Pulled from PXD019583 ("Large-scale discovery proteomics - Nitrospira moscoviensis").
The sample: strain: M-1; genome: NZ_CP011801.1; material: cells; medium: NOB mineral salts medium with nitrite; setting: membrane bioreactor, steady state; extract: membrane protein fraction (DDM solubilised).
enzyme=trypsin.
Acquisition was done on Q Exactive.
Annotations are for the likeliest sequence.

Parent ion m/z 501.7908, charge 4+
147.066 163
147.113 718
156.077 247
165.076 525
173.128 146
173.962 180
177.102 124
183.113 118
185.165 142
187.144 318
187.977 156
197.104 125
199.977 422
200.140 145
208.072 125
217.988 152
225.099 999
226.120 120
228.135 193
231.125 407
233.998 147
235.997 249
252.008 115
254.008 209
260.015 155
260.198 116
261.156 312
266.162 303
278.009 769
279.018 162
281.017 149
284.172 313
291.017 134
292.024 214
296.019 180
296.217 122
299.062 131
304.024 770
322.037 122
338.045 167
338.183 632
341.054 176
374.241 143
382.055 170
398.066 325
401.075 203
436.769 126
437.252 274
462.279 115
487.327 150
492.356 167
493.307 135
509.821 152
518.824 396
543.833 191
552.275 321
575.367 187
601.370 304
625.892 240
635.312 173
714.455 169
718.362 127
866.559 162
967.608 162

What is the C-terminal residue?
Lysine (K).

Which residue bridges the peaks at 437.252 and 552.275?
Spacing 115.023 -> aspartate (D), residue mass 115.027.

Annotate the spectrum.
| m/z | ion |
|---|---|
| 147.11 | y1 +K |
| 284.17 | y2 +H |
| 462.28 | y8 2+ |
| 518.82 | y9 2+ +L |
| 575.37 | y10 2+ +L |
| 625.89 | y11 2+ +T |
| 225.10 | b2 +SH |
| 338.18 | b3 +I |
| 437.25 | b4 +V |
| 552.28 | b5 +D |
| 266.16 | y2-H2O |
| 635.31 | b6-H2O |
| 197.10 | a2 |

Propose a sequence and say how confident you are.
SHIVDTTTLLNRAIGKHK
How sure: 99%

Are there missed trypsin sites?
Yes, 2: after R12 and K16.

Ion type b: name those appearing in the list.
b2, b3, b4 and b5.

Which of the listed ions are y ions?
y1, y2, y8, y9, y10 and y11.